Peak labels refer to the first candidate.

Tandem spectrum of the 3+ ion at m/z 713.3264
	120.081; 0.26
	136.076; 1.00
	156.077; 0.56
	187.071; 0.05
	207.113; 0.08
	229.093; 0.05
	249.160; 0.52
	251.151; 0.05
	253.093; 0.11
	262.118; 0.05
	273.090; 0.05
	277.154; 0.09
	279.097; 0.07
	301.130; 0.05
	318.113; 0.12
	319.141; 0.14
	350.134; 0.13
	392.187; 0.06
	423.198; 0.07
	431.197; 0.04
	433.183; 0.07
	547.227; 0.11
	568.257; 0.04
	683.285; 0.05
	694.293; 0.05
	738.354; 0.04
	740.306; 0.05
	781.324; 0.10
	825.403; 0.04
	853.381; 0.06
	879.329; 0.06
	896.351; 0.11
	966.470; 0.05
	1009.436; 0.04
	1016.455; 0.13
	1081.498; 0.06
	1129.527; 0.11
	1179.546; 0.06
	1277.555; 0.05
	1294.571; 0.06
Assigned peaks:
| m/z | ion |
|---|---|
| 156.077 | y1 +H |
| 319.141 | y2 +Y |
| 433.183 | y3 +N |
| 547.227 | y4 +N |
| 694.293 | y5 +F |
| 781.324 | y6 +S |
| 896.351 | y7 +D |
| 1009.436 | y8 +I |
| 1179.546 | y10 +GL |
| 1294.571 | y11 +D |
| 277.154 | b2 +IY |
| 392.187 | b3 +D |
| 1016.455 | b9 |
| 1129.527 | b10 +L |
| 301.130 | y2-H2O |
| 879.329 | y7-NH3 |
| 1277.555 | y11-NH3 |
| 249.160 | a2 |
| 187.071 | int. DA |
| 229.093 | int. NN |
| 251.151 | int. LH |
| 253.093 | int. HD |
| 262.118 | int. FN |
| 279.097 | int. YD |
| 318.113 | int. DAM |
| 350.134 | int. YDA |
| 423.198 | int. LHDG |
| 431.197 | int. DAML |
| 120.081 | immonium F |
| 136.076 | immonium Y |
Ranked matches:
- IYDAMLHDGLIDSFNNYH: 0.99
PTMs: none
Chemical formula: C96H136N24O30S
Calculated mass: 2136.9575 Da
Mass error: -0.1 ppm
Explained intensity: 89%
Termini: one end was not made by the enzyme

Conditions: Recorded for this sample: organism: Clostridium kluyveri-dominated enrichment culture; material: cell pellet; medium: mineral medium. Digest: trypsin. The measurements used Q Exactive as the mass spectrometer and HCD for fragmentation.